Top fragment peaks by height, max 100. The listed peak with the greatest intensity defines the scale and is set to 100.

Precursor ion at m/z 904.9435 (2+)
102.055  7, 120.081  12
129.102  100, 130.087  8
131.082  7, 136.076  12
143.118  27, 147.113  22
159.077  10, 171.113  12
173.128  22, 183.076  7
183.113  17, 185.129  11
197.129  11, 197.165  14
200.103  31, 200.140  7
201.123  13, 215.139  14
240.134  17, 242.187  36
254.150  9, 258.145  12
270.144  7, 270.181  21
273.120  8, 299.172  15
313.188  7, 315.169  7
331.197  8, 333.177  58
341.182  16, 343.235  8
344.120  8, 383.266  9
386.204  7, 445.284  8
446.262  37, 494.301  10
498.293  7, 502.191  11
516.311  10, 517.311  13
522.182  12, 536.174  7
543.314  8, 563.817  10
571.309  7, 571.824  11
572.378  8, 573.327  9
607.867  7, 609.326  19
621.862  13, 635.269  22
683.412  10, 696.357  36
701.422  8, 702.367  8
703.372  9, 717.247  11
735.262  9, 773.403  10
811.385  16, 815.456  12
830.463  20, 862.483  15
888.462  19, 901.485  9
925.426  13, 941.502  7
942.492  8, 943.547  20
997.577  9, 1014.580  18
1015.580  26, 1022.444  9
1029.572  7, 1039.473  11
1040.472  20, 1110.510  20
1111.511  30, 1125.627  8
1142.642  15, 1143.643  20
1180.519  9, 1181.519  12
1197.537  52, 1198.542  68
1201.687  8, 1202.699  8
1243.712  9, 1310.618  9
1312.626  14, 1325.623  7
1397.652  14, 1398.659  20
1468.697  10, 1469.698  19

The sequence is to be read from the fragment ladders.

For precursor m/z 904.9435 and charge 2+: neutral mass 1807.872 Da.

y ladder (C-terminus first), start = water + proton (19.018):
y1 147.113: +128.095 = K
y ion 333.177: +186.064 = a gap that fits W, or A + D, or E + G (order open)
y ion 446.262: +113.085 = L/I
y ion 609.326: +163.064 = Y
y ion 696.357: +87.031 = S
y ion 811.385: +115.028 = D
y ion 925.426: +114.041 = N
y ion 1039.473: +114.047 = N
y ion 1110.510: +71.037 = A
y ion 1197.537: +87.027 = S
y ion 1310.618: +113.081 = L/I
y ion 1397.652: +87.034 = S
y ion 1468.697: +71.045 = A
The whole peptide (MH+) lies 340.18 above the last y ion, matching a gap (residues unknown)

Sequence with mass gaps: <340.18>ASLSANNDSYL<186.064>K. Each L may be isoleucine.

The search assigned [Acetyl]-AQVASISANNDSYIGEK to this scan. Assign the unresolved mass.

340.18 = [Acetyl]-AQV (calculated 340.175)
186.064 = GE (calculated 186.064)
Peptide mass: 1807.859 Da (calculated).

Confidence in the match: high
Marked peaks:
m/z 102.06: Imm-E
m/z 129.10: y1-H2O
m/z 130.09: y1-NH3
m/z 136.08: Imm-Y
m/z 147.11: y1
m/z 258.15: y2-H2O
m/z 273.12: SAN internal
m/z 299.17: QVA internal
m/z 313.19: a3
m/z 315.17: y3-H2O
m/z 333.18: y3
m/z 341.18: b3
m/z 344.12: NND internal
m/z 386.20: QVAS internal
m/z 446.26: y4
m/z 609.33: y5
m/z 696.36: y6
m/z 811.39: y7
m/z 925.43: y8
m/z 1022.44: y9-NH3
m/z 1039.47: y9
m/z 1110.51: y10
m/z 1180.52: y11-NH3
m/z 1181.52: y11-NH3 iso1
m/z 1197.54: y11
m/z 1198.54: y11 iso1
m/z 1310.62: y12
m/z 1397.65: y13
m/z 1398.66: y13 iso1
m/z 1468.70: y14